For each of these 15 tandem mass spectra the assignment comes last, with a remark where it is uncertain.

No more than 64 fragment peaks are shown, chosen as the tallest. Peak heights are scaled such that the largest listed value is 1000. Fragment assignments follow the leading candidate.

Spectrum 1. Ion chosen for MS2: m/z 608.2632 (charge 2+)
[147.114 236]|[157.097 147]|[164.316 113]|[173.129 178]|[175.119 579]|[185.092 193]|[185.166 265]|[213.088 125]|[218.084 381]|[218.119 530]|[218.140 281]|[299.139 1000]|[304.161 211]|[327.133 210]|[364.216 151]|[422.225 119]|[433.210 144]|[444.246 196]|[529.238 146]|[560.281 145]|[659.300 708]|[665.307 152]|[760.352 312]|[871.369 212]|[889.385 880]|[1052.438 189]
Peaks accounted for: y1 +R 175.12, y2 +E 304.16, y3 +E 433.21, y5 +PE 659.30, y6 +T 760.35, y7 +E 889.39, y8 +Y 1052.44, b2 +YY 327.13, y7-18 871.37, a2 299.14
ID: YYETPEEER
Match confidence: very high
PTMs: none
Chemical formula: C53H74N12O21
Protein match: Lysine-specific demethylase 2A (KDM2A, Q9Y2K7)
Order not shown by the fragments: P5-E6

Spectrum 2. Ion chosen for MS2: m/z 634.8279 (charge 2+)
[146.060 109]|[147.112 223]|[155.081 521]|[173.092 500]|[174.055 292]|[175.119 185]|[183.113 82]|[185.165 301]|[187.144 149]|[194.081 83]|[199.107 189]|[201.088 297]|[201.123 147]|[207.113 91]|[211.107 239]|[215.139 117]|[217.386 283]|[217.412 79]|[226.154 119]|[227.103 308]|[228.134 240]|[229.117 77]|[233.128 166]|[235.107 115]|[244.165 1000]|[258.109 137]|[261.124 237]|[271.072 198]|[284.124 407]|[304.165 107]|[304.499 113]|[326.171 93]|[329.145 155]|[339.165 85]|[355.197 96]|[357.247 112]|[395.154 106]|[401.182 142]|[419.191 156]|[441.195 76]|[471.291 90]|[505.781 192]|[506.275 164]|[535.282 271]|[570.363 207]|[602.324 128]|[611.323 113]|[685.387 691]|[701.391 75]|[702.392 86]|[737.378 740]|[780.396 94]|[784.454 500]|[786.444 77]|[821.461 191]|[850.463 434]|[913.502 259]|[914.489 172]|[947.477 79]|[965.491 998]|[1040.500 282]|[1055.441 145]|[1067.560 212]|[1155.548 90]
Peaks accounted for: y1 +K 147.11, y2 +P 244.17, y3 +L 357.25, y4 +N 471.29, y5 +V 570.36, y6 +D 685.39, y7 +V 784.45, y8 +E 913.50, y9(2+) +P 505.78, y10 +G 1067.56, b2 +AE 201.09, b3 +G 258.11, y2-18 226.15, a2 173.09, int EGP 284.12, int PEV 326.17, int DVN 329.15, int PEVD 441.20
ID: AEGPEVDVNLPK picked at isotope +1
Match confidence: high
Other candidates: LM[Oxidation]SARARYER [very low]
PTMs: none
Chemical formula: C55H90N14O20
Order not shown by the fragments: A1-E2

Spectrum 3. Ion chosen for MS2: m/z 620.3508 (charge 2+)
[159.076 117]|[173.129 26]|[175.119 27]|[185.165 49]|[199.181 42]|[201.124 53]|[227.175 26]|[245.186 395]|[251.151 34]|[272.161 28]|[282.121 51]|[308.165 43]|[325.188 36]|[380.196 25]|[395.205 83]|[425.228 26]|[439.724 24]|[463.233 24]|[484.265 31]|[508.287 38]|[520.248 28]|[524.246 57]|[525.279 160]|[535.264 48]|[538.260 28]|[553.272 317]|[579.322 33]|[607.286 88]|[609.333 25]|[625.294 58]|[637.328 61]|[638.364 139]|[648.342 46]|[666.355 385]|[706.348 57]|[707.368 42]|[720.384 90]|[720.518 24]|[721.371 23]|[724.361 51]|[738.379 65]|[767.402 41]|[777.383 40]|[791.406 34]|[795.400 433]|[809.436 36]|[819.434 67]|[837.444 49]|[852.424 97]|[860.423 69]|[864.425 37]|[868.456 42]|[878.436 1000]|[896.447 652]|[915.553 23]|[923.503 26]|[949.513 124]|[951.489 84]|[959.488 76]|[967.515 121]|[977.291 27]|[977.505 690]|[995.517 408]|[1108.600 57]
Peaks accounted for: y1 +R 175.12, b2 +TG 159.08, b4 +HV 395.21, b5 +I 508.29, b6 +A 579.32
ID: TGHVIAVKQMR
Match confidence: low

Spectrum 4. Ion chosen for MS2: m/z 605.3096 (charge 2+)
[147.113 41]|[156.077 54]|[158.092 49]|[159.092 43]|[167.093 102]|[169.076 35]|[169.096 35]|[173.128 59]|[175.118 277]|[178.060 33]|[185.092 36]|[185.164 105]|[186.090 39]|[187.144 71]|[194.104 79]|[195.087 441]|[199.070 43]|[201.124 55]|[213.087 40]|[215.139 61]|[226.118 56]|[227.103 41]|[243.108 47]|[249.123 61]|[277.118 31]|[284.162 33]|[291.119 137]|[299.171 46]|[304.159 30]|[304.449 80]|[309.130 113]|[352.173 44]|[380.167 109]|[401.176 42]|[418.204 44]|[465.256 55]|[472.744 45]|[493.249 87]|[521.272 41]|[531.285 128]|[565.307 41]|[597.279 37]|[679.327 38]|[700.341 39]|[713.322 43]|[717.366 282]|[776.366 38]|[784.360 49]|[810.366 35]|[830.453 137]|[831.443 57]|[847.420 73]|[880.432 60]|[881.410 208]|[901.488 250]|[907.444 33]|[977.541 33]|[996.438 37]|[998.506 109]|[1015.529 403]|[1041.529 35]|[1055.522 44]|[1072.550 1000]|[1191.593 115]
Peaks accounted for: y1 +R 175.12, y2 +E 304.16, y3 +N 418.20, y4 +L 531.29, y5 +W 717.37, y6 +L 830.45, y7 +A 901.49, y8 +N 1015.53, y9 +G 1072.55, b2 +HG 195.09, b3 +N 309.13, b4 +A 380.17, b5 +L 493.25, b6 +W 679.33, y1-17 158.09, y3-17 401.18, y5-17 700.34, y8-17 998.51, y9-17 1055.52, b3-18 291.12, a2 167.09, a4 352.17, a5 465.26, int GNA 243.11, int NAL 299.17, Imm-W 159.09
ID: HGNALWLNER
Match confidence: very high
PTMs: none
Chemical formula: C53H80N18O15
Protein match: Propionyl-CoA carboxylase alpha chain, mitochondrial (PCCA, P05165)
Order not shown by the fragments: none

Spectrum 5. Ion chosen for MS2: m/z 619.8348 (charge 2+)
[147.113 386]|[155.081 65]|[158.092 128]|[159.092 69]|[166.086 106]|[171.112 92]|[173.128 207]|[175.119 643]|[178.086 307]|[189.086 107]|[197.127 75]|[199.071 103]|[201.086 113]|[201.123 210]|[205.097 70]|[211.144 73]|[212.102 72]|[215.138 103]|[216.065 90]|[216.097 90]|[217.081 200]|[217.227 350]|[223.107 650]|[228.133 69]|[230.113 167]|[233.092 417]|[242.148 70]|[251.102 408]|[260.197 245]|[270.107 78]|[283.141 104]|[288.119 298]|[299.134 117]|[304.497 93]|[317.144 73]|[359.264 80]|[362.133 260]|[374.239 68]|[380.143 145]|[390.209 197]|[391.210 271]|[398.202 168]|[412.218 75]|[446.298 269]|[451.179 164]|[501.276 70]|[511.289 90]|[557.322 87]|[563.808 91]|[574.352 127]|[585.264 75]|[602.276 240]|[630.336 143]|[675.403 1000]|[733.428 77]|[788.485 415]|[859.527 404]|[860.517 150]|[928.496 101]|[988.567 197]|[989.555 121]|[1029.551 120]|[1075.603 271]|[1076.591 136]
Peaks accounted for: y1 +K 147.11, y2 +L 260.20, y3 +V 359.26, y4 +S 446.30, y5 +Q 574.35, y6 +T 675.40, y7 +I 788.49, y8 +A 859.53, y9 +E 988.57, y10 +S 1075.60, b2 +YS 251.10, b3 +E 380.14, b4 +A 451.18, y5-17 557.32, b2-18 233.09, b3-18 362.13, a2 223.11, int SE-28 189.09, int IT-18 197.13, int SE-18 199.07, int EA 201.09, int TQ-18 212.10, int IT 215.14, int QS 216.10, int SE 217.08, int TQ 230.11, int SEA-18 270.11, int SEA 288.12, int TQS-18 299.13, int TQS 317.14
ID: YSEAITQSVLK
Match confidence: very high
PTMs: none
Chemical formula: C55H91N13O19
Protein match: Nucleolar pre-ribosomal-associated protein 1 (URB1, O60287)
Order not shown by the fragments: none

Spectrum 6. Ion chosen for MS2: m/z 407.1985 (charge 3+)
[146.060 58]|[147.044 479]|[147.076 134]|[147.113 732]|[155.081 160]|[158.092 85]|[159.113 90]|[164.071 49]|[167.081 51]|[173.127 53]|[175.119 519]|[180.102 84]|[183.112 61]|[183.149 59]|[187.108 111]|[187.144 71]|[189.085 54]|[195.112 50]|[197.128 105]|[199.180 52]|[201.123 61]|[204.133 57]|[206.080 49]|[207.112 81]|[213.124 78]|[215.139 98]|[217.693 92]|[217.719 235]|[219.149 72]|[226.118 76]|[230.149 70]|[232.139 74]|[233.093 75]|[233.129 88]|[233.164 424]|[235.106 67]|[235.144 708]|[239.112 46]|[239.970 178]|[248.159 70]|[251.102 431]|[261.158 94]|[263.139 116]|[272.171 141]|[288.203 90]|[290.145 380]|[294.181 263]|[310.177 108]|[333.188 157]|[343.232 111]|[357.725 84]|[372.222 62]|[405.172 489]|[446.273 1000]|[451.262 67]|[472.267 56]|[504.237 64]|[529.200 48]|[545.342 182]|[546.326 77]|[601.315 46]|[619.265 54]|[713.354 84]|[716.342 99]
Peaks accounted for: y1 +R 175.12, y2 +D 290.15, y3 +D 405.17, y4 +V 504.24, y5 +D 619.27, b2 +KT 230.15, b3 +L 343.23, b5 +EE 601.32, b6 +D 716.34, y1-17 158.09, b2-17 213.12
ID: KTLEEDVDDR
Match confidence: very high
PTMs: none
Chemical formula: C49H82N14O22
Protein match: Nucleolar GTP-binding protein 2 (GNL2, Q13823)
Order not shown by the fragments: K1-T2

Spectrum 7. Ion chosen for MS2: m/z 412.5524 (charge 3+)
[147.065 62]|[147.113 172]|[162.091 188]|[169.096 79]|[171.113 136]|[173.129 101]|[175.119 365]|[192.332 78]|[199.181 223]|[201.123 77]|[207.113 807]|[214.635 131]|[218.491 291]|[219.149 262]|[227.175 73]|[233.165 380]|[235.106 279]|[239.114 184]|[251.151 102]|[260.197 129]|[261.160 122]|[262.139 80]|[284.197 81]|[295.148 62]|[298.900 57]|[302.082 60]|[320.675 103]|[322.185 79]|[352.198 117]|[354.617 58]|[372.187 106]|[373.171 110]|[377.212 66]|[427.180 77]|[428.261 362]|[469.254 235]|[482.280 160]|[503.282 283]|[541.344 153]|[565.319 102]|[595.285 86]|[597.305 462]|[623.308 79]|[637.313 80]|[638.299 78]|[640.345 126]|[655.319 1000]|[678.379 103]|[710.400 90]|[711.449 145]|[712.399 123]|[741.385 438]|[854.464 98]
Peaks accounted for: y1 +K 147.11, y2 +D 262.14, y4 +LQ 503.28, y5 +H 640.35, y5(2+) 320.68, y6 +T 741.39, y7 +I 854.46, b2 +FS 235.11, y3-18 372.19, y3-17 373.17, y5-17 623.31, a2 207.11, int ITH 352.20
ID: FSFITHLQDK
Match confidence: very high
PTMs: none
Chemical formula: C58H86N14O16
Protein match: AT-rich interactive domain-containing protein 2 (ARID2, Q68CP9)
Order not shown by the fragments: F1-S2, L7-Q8

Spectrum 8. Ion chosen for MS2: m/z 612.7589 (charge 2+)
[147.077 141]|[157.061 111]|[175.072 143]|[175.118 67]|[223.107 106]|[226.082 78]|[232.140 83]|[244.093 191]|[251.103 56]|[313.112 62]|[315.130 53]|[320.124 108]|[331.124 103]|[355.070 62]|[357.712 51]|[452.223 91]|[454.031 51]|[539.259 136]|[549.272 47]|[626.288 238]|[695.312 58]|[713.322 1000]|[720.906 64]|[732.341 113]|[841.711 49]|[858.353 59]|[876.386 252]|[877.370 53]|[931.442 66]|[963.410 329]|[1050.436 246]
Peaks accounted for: y1 +R 175.12, y7 963.41, y8 +S 1050.44, b2 +SS 175.07, b2-18 157.06, b3-18 244.09, a2 147.08
ID: SSSQSWEEER
Match confidence: high
PTMs: none
Chemical formula: C49H73N15O22
Protein match: Microtubule organization protein AKNA (AKNA, Q7Z591)
Order not shown by the fragments: Q4-E9

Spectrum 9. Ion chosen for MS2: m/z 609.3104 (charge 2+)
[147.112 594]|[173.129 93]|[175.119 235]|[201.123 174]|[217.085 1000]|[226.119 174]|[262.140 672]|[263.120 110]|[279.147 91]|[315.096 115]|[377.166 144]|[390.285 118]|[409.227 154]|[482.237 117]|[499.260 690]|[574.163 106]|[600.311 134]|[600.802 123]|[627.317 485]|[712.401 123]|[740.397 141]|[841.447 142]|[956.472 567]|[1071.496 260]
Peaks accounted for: y1 +K 147.11, y2 +D 262.14, y3 +D 377.17, b7 712.40, b8 +E 841.45, b9 +D 956.47, b10 +D 1071.50, precursor-18(2+) 600.31, precursor-17(2+) 600.80
ID: GSRVPSKEDDK
Match confidence: high
PTMs: none
Chemical formula: C49H84N16O20
Protein match: Glutamate receptor ionotropic, delta-2 (GRID2, O43424)
Order not shown by the fragments: G1-K7

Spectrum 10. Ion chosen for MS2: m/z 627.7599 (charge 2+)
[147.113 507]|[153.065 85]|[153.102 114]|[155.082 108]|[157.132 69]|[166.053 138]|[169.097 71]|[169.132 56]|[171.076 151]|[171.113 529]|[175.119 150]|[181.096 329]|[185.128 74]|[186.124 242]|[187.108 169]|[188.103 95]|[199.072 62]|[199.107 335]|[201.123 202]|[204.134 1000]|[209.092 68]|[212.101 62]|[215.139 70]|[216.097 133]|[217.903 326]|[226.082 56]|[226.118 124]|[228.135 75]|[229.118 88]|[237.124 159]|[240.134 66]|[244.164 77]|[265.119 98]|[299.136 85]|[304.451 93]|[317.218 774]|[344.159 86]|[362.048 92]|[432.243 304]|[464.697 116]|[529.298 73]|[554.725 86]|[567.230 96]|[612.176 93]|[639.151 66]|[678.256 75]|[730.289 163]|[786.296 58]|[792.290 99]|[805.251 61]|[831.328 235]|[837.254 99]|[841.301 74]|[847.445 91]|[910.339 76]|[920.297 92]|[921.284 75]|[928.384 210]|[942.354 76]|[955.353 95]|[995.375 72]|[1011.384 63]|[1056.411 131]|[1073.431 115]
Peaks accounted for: none
ID: no reliable match

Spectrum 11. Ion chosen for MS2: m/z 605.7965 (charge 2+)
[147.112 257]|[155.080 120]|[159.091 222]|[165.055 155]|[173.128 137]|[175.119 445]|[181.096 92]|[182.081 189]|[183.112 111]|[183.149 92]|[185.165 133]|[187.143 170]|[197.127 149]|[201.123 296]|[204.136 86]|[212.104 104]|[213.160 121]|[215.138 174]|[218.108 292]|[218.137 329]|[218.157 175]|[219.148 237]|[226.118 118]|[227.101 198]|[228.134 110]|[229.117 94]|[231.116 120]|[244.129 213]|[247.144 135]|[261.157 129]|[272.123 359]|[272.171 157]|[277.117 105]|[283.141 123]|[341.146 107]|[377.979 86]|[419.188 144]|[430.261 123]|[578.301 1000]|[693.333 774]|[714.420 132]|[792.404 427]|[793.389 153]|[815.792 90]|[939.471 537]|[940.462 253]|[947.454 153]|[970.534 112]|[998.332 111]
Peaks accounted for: none
ID: no reliable match

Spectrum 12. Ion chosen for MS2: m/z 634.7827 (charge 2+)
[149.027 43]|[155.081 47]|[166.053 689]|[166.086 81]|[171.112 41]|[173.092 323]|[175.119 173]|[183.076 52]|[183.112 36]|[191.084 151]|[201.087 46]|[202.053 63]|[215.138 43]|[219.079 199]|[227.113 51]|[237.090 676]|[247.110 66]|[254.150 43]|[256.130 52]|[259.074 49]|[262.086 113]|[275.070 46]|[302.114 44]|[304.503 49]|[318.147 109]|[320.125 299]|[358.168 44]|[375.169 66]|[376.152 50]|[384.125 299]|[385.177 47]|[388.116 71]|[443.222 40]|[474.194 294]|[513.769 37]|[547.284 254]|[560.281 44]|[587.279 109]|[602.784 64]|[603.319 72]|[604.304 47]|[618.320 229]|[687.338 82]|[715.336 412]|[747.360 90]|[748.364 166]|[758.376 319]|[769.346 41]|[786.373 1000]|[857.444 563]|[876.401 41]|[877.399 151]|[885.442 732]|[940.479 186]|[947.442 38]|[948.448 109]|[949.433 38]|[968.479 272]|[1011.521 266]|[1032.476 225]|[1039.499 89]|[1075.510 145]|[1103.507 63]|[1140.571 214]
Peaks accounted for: none
ID: unknown

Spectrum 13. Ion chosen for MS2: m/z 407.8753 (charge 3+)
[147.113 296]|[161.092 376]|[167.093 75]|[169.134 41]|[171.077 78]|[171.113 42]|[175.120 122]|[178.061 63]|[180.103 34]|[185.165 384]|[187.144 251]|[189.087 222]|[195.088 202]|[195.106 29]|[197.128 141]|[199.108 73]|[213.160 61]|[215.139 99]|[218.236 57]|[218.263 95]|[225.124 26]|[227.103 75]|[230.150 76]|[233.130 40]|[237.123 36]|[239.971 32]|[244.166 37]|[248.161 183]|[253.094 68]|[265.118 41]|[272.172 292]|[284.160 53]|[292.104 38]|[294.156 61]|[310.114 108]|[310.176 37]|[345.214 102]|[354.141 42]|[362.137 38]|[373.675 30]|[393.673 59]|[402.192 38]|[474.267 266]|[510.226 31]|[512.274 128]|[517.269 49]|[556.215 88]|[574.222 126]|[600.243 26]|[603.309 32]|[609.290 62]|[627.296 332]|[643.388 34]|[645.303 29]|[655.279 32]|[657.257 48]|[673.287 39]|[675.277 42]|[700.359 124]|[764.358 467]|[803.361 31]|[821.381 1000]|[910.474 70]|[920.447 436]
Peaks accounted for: none
ID: no confident match

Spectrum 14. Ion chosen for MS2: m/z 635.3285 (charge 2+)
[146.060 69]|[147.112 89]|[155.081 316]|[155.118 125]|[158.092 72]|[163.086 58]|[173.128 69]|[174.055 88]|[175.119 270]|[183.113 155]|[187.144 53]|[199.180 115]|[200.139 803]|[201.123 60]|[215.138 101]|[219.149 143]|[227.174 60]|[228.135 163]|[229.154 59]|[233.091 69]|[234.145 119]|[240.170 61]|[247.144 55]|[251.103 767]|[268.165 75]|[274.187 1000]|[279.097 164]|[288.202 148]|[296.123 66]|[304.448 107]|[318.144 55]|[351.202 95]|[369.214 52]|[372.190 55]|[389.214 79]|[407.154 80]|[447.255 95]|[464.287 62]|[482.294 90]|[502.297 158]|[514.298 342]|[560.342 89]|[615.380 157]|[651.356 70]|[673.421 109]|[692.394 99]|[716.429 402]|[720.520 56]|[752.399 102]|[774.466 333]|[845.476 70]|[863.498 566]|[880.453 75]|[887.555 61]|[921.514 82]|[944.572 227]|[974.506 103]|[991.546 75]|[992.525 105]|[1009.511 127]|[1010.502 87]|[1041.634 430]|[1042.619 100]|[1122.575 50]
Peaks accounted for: none
ID: none found

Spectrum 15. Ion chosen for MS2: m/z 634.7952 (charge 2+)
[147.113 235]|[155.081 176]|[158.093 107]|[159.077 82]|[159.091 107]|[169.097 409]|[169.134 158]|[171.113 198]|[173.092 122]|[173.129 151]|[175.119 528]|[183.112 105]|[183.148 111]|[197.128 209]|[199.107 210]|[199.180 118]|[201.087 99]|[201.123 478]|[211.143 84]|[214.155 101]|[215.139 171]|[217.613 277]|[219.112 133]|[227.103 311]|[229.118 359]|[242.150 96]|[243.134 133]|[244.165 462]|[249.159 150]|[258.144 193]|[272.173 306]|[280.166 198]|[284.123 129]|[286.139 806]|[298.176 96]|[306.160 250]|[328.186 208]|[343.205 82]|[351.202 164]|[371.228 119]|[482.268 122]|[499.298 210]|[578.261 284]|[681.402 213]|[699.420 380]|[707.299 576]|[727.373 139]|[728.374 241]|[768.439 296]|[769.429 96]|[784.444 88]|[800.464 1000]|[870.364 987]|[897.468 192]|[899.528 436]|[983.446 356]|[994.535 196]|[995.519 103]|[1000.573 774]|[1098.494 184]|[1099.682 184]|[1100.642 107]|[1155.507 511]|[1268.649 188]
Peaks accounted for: none
ID: unassigned

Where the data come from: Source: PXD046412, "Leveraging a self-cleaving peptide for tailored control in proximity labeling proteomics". The sample under study is from Homo sapiens. The protease used was trypsin. Which instrument? Q Exactive HF. Where isotope peaks gave a fragment's charge, it was converted to its singly charged m/z.